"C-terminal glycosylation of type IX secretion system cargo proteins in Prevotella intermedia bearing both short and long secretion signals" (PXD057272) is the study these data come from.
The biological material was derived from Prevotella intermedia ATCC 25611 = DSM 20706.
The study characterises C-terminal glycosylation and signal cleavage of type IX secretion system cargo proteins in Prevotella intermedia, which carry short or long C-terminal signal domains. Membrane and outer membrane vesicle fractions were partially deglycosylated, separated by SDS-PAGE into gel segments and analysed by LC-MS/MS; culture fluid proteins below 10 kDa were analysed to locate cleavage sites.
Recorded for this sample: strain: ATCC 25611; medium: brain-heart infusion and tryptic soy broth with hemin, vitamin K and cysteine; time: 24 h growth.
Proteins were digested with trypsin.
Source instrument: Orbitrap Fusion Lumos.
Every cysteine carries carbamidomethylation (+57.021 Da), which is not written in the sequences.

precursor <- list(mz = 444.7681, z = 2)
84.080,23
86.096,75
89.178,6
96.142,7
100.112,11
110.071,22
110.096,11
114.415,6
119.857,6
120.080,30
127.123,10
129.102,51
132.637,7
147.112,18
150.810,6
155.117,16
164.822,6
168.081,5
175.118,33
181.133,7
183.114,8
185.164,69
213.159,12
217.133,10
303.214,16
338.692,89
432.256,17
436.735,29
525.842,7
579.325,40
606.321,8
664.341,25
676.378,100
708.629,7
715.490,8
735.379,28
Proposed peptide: VLPFEKR
Reliability: 99%
Close rivals: n/a
Mods: none | Formula: C42H69N11O10 | Precursor error: -1.4 ppm | Bond coverage: 5 of 6 | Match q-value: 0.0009 | Observed mass: 887.522 Da | Stretches of unproven order: V1-L2
Marked peaks: imm(K-NH3) = 84.08, imm(L/I) = 86.10, imm(F) = 120.08, y_1 = 175.12, a_2 = 185.16, b_2 = 213.16, y_2 = 303.21, y_5^2 = 338.69, y_3 = 432.26, y_4 = 579.33, y_5 = 676.38